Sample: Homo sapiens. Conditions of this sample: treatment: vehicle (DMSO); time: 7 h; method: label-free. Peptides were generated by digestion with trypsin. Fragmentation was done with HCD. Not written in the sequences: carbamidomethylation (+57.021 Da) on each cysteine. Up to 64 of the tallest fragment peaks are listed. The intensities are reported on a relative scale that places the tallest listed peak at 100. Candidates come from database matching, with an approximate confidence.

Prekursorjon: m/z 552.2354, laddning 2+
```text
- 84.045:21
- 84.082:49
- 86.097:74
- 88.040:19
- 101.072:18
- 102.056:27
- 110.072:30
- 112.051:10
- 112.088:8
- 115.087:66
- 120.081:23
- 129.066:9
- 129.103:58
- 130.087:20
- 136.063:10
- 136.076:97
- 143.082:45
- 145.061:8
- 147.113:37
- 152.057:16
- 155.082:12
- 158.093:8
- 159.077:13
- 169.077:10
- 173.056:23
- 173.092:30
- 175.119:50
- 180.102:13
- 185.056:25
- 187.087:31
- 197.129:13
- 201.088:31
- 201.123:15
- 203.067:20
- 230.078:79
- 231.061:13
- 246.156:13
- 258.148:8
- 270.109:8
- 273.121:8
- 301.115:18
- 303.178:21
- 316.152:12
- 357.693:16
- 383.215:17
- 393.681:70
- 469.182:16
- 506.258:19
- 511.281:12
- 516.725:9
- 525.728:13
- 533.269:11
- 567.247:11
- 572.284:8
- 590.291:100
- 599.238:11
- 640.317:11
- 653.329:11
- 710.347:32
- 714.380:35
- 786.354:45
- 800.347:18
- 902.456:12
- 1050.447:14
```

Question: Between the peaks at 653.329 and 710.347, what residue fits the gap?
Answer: For a gap of 57.018, the match is glycine (G), with residue mass 57.021.

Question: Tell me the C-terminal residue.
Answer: K, lysine.

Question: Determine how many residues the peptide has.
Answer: It contains 10 residues.

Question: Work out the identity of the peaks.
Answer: 147.113 is y(1), 506.258 is y(5), 653.329 is y(6), 710.347 is y(7), 231.061 is b(2), 129.103 is y(1)-18, 130.087 is y(1)-17, 258.148 is y(2)-17, 88.040 is a(1), 203.067 is a(2), 84.045 is imm. Q-17, 84.082 is imm. K-17, 101.072 is imm. Q, 120.081 is imm. F, 136.076 is imm. Y

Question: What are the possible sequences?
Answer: DDYGFSGSQK, 99%